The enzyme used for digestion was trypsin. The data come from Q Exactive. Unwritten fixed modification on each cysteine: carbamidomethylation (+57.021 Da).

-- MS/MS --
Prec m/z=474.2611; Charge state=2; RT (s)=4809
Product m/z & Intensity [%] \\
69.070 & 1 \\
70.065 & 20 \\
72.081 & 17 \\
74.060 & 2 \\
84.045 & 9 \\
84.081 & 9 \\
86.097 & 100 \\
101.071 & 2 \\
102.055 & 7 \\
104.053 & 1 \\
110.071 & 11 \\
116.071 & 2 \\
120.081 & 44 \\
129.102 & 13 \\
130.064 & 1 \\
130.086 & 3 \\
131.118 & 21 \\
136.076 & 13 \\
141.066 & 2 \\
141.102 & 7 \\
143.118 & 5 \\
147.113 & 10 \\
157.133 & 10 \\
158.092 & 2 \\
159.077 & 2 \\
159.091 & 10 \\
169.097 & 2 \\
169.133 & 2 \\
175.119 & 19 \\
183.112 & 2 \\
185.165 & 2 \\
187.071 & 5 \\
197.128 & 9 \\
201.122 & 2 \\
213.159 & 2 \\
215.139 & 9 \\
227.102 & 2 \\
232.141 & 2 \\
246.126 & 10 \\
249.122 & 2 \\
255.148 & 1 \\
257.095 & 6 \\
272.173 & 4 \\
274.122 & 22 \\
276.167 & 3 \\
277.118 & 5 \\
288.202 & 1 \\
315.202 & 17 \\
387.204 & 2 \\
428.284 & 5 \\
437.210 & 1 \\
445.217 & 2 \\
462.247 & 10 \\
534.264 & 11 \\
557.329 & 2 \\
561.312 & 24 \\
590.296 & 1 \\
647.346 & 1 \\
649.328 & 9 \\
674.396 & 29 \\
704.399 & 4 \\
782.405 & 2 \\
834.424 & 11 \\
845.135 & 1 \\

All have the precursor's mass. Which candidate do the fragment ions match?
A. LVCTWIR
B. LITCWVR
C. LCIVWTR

C (LCIVWTR).

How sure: 0.99
Peak assignments:
  72.081 imm. V
  74.060 imm. T
  86.097 imm. L/I
  158.092 y1-NH3+
  159.091 imm. W
  175.119 y1+
  185.165 internal IV-CO
  213.159 internal IV
  246.126 a2+
  274.122 b2+
  276.167 y2+
  387.204 b3+
  445.217 y3-NH3+
  462.247 y3+
  561.312 y4+
  674.396 y5+
  834.424 y6+